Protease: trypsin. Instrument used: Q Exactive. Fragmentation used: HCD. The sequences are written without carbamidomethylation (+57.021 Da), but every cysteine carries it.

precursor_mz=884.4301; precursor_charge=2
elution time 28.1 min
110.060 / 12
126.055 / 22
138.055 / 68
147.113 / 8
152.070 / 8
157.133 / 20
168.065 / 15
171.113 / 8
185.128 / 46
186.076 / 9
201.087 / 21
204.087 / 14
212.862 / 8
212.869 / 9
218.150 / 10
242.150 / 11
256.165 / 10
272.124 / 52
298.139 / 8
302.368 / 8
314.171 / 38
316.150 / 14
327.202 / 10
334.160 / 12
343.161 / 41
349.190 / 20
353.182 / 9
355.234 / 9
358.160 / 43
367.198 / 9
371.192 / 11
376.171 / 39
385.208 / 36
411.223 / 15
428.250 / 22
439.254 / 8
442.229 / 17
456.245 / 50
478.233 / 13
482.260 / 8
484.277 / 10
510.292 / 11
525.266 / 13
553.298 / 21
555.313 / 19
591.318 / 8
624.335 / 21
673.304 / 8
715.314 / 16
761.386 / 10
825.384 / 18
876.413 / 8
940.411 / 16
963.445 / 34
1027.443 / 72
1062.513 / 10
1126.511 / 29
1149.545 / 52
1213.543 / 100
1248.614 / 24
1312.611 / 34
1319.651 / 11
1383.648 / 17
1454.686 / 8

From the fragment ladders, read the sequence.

A precursor at m/z 884.4301 with charge 2+ means a neutral mass of 1766.846 Da.

Starting from water plus a proton (19.018), the y series reads from the C-terminus:
y1 147.113: +128.095 = K
y2 218.150: +71.037 = A
y3 349.190: +131.040 = M
y4 478.233: +129.043 = E
y5 591.318: +113.085 = L/I
y7 825.384: +234.066 = possibly M(+15.99) + S
y8 940.411: +115.027 = D
y9 1027.443: +87.032 = S
y10 1126.511: +99.068 = V
y11 1213.543: +87.032 = S
y12 1312.611: +99.068 = V
y13 1383.648: +71.037 = A
y14 1454.686: +71.038 = A
Last y -> MH+ (whole peptide): 313.17 = a gap, not read here

b ions, from the N-terminus, starting at a proton (1.007):
b2 185.128: +184.121 = possibly A + L/I
b3 314.171: +129.043 = E
b4 385.208: +71.037 = A
b5 456.245: +71.037 = A
b6 555.313: +99.068 = V

Reading, N- to C-terminus: [184.121]EAAVSVSD[234.066]LEMAK (unresolved stretches are given as masses). L is written for L/I.

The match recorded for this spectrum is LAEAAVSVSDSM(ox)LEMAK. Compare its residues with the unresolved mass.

The gap of 184.121 is LA, calculated 184.121.
The gap of 234.066 is SM(ox), calculated 234.067.
Its calculated mass is 1766.843 Da, and the precursor gives 1766.846.

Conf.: 99%
Peak assignments:
1213.54,y(11)
1027.44,y(9)
272.12,int AEA
1149.55,y(11)-CH4SO
456.25,b(5)
185.13,b(2)
343.16,int AEAA
314.17,b(3)
385.21,b(4)
1312.61,y(12)
963.45,y(9)-CH4SO
1126.51,y(10)
1248.61,y(12)-CH4SO
428.25,a(5)
624.34,b(7)-H2O
201.09,int AE
349.19,y(3)
157.13,a(2)
555.31,b(6)
825.38,y(7)
1383.65,y(13)
940.41,y(8)
478.23,y(4)
1319.65,y(13)-CH4SO
242.15,int AAV
371.19,int EAAV
761.39,y(7)-CH4SO
1062.51,y(10)-CH4SO
218.15,y(2)
367.20,b(4)-H2O
591.32,y(5)
171.11,int AV
147.11,y(1)
1454.69,y(14)
876.41,y(8)-CH4SO